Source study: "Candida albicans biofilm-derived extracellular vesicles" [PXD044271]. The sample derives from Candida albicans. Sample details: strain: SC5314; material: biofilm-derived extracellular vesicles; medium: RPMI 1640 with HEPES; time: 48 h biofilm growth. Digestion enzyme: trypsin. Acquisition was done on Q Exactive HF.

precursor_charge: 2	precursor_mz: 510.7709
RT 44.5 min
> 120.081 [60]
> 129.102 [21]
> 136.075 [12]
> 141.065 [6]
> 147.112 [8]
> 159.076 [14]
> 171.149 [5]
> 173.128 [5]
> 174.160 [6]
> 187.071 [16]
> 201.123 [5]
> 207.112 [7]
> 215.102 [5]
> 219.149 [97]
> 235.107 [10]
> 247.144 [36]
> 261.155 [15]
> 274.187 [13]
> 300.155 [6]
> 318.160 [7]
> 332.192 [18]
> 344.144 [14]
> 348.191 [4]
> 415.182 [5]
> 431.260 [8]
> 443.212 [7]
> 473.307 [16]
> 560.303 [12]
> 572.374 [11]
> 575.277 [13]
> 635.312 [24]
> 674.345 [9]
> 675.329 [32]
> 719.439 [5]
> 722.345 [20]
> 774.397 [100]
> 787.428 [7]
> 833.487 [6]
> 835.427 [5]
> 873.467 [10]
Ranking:
  FVVDEVANK [almost certain]
Modifications: none | Calculated monoisotopic mass: 1019.5288 Da | Share of listed intensity explained: 67% | Cleavages seen: 8 of 8 | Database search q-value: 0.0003 | Order not fixed by the main ion series: none
Matched peaks:
120.08	imm. F
129.10	y1-H2O
147.11	y1
215.10	internal-VD
219.15	a2
247.14	b2
261.16	y2
300.16	internal-EVA
332.19	y3
344.14	internal-VDE
415.18	internal-DEVA
431.26	y4
443.21	internal-VVDE
560.30	y5
675.33	y6
774.40	y7
873.47	y8